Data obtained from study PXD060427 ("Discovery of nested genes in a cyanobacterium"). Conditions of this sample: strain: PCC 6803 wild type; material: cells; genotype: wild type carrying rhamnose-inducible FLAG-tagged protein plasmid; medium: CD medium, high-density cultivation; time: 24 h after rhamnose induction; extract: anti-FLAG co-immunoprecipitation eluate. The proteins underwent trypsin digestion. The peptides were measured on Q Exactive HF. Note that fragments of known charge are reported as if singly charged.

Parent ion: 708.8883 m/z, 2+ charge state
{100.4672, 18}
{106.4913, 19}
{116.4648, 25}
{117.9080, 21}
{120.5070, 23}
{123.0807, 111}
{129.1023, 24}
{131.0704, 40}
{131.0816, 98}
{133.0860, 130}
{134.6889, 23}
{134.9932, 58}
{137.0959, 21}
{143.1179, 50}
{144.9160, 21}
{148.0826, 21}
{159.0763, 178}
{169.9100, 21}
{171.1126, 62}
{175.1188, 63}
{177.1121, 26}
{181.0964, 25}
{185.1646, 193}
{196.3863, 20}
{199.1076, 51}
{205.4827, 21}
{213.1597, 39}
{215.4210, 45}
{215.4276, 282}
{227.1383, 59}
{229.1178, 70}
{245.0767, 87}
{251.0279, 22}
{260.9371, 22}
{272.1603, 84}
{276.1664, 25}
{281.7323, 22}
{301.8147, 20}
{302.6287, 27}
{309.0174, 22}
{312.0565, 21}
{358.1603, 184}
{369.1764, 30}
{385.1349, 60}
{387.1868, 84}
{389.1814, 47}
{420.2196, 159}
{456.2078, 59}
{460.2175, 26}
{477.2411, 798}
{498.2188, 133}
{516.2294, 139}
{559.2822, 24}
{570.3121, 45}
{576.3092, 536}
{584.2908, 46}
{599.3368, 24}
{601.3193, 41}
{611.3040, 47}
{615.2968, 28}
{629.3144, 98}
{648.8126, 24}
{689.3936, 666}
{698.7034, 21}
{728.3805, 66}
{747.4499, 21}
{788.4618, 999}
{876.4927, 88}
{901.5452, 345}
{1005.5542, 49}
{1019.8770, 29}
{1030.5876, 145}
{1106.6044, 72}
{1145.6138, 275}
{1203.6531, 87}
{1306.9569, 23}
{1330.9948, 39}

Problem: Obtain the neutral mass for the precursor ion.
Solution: The value is 1415.762 Da, the product of (m/z − 1.00728) and 2.

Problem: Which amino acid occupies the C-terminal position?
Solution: Residue: arginine (R).

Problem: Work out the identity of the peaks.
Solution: 175.1188 (y1+ +R), 276.1664 (y2+ +T), 420.2196 (y4+ +GS), 477.2411 (y5+ +G), 576.3092 (y6+ +V), 689.3936 (y7+ +L), 788.4618 (y8+ +V), 901.5452 (y9+ +I), 1030.5876 (y10+ +E), 1145.6138 (y11+ +D), 159.0763 (b2+ +SA), 272.1603 (b3+ +L), 387.1868 (b4+ +D), 516.2294 (b5+ +E), 629.3144 (b6+ +I), 728.3805 (b7+ +V), 460.2175 (y5-NH3+), 559.2822 (y6-NH3+), 369.1764 (b4-H2O+), 498.2188 (b5-H2O+), 611.3040 (b6-H2O+), 131.0816 (a2+), 601.3193 (a6+), 185.1646 (int. IV-CO), 213.1597 (int. IV), 229.1178 (int. LD), 245.0767 (int. DE), 358.1603 (int. LDE)

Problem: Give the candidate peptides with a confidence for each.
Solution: {"SALDEIVLVGGSTR": "near certain, 99%"}

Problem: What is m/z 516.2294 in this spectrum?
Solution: m/z: 516.2294 | Ion: b5+ | Description: the first 5 residues (SALDE), charge 1+

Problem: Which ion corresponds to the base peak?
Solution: The ion at m/z 788.4618 is y8+, corresponding to the last 8 residues (VLVGGSTR), charge 1+.

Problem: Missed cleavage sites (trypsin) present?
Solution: No.

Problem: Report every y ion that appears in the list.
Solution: y1, y2, y4, y5, y6, y7, y8, y9, y10 and y11.